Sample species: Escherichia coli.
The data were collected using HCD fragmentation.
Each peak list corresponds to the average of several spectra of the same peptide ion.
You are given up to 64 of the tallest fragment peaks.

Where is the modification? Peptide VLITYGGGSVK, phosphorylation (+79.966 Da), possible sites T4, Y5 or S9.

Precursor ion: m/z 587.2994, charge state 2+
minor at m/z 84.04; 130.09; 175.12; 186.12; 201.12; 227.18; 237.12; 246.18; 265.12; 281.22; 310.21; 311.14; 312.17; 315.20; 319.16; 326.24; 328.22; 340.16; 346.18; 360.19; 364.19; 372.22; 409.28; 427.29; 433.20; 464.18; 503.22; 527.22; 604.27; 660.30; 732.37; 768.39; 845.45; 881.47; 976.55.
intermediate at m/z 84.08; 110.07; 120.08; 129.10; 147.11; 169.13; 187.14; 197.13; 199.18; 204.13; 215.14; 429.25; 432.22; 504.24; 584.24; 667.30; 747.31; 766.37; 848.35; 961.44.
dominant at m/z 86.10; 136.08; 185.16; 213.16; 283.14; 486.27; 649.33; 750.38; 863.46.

S9 bears the modification, and the peptide is VLITYGGGS[Phospho]VK. Putting the modification on S9 matches y5 at 527.22 and y6 at 584.24; putting it on Y5 does not. The fragment evidence, y5 at 527.22, y6 at 584.24 and y7 at 747.31, agrees with S9 but not with T4.

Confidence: firm
Interpreted peaks: {"147.11": "y1", "246.18": "y2", "527.22": "y5", "584.24": "y6", "747.31": "y7", "848.35": "y8", "961.44": "y9", "213.16": "b2", "326.24": "b3", "427.29": "b4", "129.10": "y1-H2O", "130.09": "y1-NH3", "315.20": "y3-H3PO4", "372.22": "y4-H3PO4", "429.25": "y5-H3PO4", "486.27": "y6-H3PO4", "649.33": "y7-H3PO4", "750.38": "y8-H3PO4", "863.46": "y9-H3PO4", "976.55": "y10-H3PO4", "409.28": "b4-H2O", "185.16": "a2", "187.14": "IT-CO internal", "197.13": "IT-H2O internal", "199.18": "LI-CO internal", "215.14": "IT internal", "227.18": "LI internal", "237.12": "TY-CO internal", "265.12": "TY internal", "310.21": "LIT-H2O internal", "328.22": "LIT internal", "84.08": "immonium K-NH3", "86.10": "immonium L/I", "136.08": "immonium Y"}